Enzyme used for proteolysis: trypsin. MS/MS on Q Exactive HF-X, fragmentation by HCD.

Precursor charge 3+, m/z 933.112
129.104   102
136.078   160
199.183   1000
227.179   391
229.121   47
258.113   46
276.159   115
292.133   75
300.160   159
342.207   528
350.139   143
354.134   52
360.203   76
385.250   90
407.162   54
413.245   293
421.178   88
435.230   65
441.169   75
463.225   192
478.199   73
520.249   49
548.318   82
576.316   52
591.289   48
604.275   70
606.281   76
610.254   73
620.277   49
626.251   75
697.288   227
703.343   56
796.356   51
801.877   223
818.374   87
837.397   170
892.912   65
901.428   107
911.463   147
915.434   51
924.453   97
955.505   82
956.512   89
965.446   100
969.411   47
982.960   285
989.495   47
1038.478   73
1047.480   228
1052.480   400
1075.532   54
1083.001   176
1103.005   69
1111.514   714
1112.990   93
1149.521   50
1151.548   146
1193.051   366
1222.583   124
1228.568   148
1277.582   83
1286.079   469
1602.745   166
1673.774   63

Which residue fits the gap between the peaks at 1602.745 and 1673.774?
Observed 71.029, residue mass 71.037, matched to alanine (A).

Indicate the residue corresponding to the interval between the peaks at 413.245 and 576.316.
Difference 163.071, in line with tyrosine (Y) (residue mass 163.063).

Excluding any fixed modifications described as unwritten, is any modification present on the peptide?
No modifications to list.

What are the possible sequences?
1) IIDAYGAEYQAPNIEEREESNEKE (0.99)

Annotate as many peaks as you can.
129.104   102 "unknown"
136.078   160 "imm Y"
199.183   1000 "a2"
227.179   391 "b2"
229.121   47 "internal-ID"
258.113   46 "internal-GAE"
276.159   115 "y2"
292.133   75 "internal-YQ"
300.160   159 "internal-IDA"
342.207   528 "b3"
350.139   143 "internal-DAY"
354.134   52 "unknown"
360.203   76 "unknown"
385.250   90 "a4"
407.162   54 "internal-DAYG"
413.245   293 "b4"
421.178   88 "internal-EYQ"
435.230   65 "unknown"
441.169   75 "unknown"
463.225   192 "internal-IDAY"
478.199   73 "unknown"
520.249   49 "unknown"
548.318   82 "a5"
576.316   52 "b5"
591.289   48 "unknown"
604.275   70 "unknown"
606.281   76 "y5"
610.254   73 "unknown"
620.277   49 "unknown"
626.251   75 "unknown"
697.288   227 "unknown"
703.343   56 "unknown"
796.356   51 "unknown"
801.877   223 "y13²⁺"
818.374   87 "unknown"
837.397   170 "y14²⁺"
892.912   65 "y15-NH3²⁺"
901.428   107 "y15²⁺"
911.463   147 "unknown"
915.434   51 "unknown"
924.453   97 "unknown"
955.505   82 "unknown"
956.512   89 "unknown"
965.446   100 "unknown"
969.411   47 "unknown"
982.960   285 "y16²⁺"
989.495   47 "unknown"
1038.478   73 "y17-H2O²⁺"
1047.480   228 "y17²⁺"
1052.480   400 "unknown"
1075.532   54 "unknown"
1083.001   176 "y18²⁺"
1103.005   69 "y19-NH3²⁺"
1111.514   714 "y19²⁺"
1112.990   93 "unknown"
1149.521   50 "y9"
1151.548   146 "unknown"
1193.051   366 "y20²⁺"
1222.583   124 "unknown"
1228.568   148 "y21²⁺"
1277.582   83 "unknown"
1286.079   469 "y22²⁺"
1602.745   166 "y13"
1673.774   63 "y14"

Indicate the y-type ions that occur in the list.
y2, y5, y9, y13, y14, y15, y16, y17, y18, y19, y20, y21 and y22.